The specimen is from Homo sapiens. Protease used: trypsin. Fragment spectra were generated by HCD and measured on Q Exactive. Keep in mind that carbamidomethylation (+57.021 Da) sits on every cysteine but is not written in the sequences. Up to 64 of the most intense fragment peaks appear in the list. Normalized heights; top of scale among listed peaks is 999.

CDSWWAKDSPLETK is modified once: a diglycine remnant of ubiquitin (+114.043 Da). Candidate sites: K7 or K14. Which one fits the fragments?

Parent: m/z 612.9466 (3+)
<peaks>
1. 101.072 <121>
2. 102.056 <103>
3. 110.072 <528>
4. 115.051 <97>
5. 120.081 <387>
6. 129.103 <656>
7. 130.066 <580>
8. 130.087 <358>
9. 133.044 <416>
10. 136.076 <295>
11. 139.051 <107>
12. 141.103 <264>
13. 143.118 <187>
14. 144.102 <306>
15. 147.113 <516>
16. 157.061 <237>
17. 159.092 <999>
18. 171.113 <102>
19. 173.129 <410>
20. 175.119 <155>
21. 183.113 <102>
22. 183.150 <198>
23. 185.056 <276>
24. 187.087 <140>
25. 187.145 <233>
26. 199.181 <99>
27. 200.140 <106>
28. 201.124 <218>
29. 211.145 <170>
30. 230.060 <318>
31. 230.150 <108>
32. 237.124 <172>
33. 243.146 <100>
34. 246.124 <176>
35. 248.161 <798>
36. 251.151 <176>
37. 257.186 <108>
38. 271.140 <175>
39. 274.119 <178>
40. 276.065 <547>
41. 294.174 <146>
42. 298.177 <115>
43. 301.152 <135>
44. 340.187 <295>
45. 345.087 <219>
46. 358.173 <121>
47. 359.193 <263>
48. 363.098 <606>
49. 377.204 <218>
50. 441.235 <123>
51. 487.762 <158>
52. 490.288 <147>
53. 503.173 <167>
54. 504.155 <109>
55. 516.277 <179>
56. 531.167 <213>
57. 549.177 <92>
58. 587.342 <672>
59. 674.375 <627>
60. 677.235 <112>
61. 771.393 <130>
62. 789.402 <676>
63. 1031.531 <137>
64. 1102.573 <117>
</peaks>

Modified at K7: CDSWWAK(gg)DSPLETK. Ion(s) y2 at 248.161, y5 at 587.342 and y7 at 789.402: match for K7, no match for K14.

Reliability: confident, 99%
Identified fragments: y1 +K = 147.113, y2 +T = 248.161, y3 +E = 377.204, y4 +L = 490.288, y5 +P = 587.342, y5²⁺ = 294.174, y6 +S = 674.375, y7 +D = 789.402, y8 +K(gg) = 1031.531, y8²⁺ = 516.277, y9 +A = 1102.573, b2 +CD = 276.065, b3 +S = 363.098, b4 +W = 549.177, y1-H2O = 129.103, y1-NH3 = 130.087, y2-H2O = 230.150, y3-H2O = 359.193, y7-H2O = 771.393, b3-H2O = 345.087, b4-H2O = 531.167, a1 = 133.044, internal PL-CO = 183.150, internal PL = 211.145, internal SW-CO = 246.124, internal SW = 274.119, internal SPL = 298.177, internal PLE = 340.187, internal K(gg)D = 358.173, internal PLET = 441.235, imm(E) = 102.056, imm(W) = 159.092